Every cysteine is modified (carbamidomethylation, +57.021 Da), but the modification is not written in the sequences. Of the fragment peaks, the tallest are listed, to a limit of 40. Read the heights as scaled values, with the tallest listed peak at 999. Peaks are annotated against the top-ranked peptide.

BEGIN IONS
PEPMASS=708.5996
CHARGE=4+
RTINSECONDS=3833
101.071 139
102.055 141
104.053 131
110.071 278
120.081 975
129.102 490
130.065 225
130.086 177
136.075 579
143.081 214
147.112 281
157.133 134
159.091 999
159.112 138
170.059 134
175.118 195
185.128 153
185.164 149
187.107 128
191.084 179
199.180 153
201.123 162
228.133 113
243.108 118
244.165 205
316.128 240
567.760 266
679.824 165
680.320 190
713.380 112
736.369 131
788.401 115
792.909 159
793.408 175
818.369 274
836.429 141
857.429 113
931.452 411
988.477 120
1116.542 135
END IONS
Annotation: none made
Peptide: unidentified
Neutral mass: 2830.369 Da

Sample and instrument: Organisms in this study: Homo sapiens and Mycobacterium tuberculosis H37Rv. Digestion of the proteins employed trypsin. The spectra were recorded on Q Exactive HF-X.